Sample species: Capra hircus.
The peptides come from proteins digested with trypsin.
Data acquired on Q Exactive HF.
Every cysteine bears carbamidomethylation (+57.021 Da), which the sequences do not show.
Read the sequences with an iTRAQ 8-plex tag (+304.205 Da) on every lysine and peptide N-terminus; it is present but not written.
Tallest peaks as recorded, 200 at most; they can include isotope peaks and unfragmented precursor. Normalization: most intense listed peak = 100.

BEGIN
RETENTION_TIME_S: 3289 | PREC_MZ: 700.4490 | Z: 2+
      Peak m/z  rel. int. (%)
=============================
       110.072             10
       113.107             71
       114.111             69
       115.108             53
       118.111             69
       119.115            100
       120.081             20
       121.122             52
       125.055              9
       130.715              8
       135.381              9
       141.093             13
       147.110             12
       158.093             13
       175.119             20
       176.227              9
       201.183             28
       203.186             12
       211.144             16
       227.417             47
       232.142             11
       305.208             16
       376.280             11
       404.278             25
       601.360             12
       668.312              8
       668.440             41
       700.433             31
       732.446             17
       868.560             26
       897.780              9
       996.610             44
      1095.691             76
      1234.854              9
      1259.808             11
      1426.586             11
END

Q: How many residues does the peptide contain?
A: It contains 10 residues.

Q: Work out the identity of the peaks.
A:
175.119: y1
232.142: y2
668.440: y6
868.560: y8
996.610: y9
404.278: b1
732.446: b4
158.093: y1-NH3
601.360: b3-H2O
376.280: a1
211.144: internal-LP
305.208: intact tag
113.107: reporter
114.111: reporter
115.108: reporter
118.111: reporter
119.115: reporter
121.122: reporter

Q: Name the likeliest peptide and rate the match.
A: VQSLPLLLGR 0.99